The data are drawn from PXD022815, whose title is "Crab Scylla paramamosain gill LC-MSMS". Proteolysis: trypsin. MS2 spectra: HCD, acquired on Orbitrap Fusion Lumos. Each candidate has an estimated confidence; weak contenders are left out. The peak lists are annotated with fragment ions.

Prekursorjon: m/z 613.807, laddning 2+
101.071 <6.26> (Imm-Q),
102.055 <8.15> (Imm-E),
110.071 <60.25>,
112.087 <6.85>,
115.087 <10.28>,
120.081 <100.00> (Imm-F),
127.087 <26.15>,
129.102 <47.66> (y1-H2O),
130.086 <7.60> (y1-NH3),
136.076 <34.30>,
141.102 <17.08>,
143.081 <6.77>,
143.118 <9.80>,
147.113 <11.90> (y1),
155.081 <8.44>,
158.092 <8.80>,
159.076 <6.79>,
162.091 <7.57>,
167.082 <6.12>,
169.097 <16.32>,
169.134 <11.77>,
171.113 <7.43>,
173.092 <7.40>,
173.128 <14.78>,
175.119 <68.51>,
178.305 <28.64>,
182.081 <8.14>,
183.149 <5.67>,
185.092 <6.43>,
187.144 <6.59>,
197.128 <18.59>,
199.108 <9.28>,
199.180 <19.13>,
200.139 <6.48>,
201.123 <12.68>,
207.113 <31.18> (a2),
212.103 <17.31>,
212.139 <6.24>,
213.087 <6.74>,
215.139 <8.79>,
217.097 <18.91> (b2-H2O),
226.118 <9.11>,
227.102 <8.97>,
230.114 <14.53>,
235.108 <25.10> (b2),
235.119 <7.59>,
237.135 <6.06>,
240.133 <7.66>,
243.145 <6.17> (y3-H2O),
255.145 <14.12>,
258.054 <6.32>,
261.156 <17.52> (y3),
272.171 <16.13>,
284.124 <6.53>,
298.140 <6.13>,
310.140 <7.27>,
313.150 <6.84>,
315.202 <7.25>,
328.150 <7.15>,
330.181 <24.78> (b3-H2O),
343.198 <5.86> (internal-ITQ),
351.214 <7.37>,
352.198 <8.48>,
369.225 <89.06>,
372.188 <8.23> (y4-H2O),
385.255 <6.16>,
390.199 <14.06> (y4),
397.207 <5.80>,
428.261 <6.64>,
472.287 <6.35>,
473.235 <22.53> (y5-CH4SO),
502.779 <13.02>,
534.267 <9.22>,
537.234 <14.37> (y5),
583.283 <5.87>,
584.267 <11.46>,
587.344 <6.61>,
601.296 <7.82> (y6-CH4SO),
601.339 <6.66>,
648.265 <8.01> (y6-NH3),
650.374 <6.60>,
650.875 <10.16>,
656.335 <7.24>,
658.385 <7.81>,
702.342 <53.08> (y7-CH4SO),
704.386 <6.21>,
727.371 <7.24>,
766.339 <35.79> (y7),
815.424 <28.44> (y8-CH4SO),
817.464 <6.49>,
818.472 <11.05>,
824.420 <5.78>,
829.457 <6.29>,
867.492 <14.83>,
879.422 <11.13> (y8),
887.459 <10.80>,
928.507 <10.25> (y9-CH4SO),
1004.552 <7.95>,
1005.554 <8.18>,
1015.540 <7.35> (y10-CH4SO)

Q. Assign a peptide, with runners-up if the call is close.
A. FSLITQM[+15.9949]EGGK
P(correct): 99%

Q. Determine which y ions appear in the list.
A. y1, y3, y4, y5, y7 and y8.

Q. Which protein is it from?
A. Ig-like domain-containing protein (O3P69_007661, A0AAW0UZC0), residues 150 to 160.

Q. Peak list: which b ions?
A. b2.